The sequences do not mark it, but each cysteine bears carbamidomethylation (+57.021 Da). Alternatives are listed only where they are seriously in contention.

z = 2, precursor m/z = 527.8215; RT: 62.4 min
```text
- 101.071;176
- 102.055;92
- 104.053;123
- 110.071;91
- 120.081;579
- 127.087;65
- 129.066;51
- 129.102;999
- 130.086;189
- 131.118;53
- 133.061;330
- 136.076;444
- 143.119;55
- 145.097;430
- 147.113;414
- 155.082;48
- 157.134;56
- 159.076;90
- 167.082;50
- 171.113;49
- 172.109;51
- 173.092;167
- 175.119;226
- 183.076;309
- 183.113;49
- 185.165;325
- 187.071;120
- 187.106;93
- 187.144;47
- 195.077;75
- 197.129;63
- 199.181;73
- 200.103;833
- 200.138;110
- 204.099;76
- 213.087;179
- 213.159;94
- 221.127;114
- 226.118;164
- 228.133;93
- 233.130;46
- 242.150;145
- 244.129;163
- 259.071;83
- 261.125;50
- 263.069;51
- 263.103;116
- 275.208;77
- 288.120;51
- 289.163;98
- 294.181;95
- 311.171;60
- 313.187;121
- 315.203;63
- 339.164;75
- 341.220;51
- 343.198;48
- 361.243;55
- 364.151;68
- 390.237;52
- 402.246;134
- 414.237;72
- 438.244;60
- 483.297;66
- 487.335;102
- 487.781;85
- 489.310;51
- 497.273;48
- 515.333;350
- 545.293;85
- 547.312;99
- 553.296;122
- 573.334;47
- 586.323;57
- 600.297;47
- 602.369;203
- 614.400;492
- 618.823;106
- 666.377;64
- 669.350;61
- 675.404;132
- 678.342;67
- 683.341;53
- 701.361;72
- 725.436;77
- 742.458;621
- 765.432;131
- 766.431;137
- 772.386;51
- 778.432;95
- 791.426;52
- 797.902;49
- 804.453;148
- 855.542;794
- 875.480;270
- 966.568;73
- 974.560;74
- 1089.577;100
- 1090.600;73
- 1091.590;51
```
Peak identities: 175.119 y1 +R, 289.163 y2 +N, 402.246 y3 +L, 515.333 y4 +L, 614.400 y5 +V, 742.458 y6 +Q, 855.542 y7 +L, 200.103 b2 +AQ, 313.187 b3 +L, 725.436 y6-NH3, 966.568 y8-NH3, 183.076 b2-NH3, 172.109 a2, 341.220 int LQV, 101.071 imm Q
Candidates: {"AQLQVLLNR": "99%"}
Modified residues: none
Molecular formula: C46H83N15O13
Cleavages seen: 7 of 8
Observed mass: 1053.628 Da
Stretches of unproven order: A1-Q2
Further peaks fit a co-eluting peptide: TADKVADATFDVAEKADTLK, 4+, precursor 528.02. Ions: 147.113 y1, 173.092 b2, 288.120 b3, 361.243 y3, 547.312 y5, 586.323 b6, 675.404 y6, 772.386 b8, 875.480 y8, 1089.577 y10

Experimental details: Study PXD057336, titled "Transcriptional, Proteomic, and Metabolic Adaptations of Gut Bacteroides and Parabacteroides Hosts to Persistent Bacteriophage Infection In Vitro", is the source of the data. Pellets and lyophilized supernatants were lysed in SDS/TEAB, reduced with DTT, alkylated with IAA and trypsin-digested on S-Trap columns. 1D nanoLC-MS/MS ran on a 75 cm C18 column with a 140 min gradient on an Orbitrap Exploris 480, top-15 DDA. The proteins had been digested by trypsin. Instrument: Orbitrap Exploris 480 (fragmentation by HCD).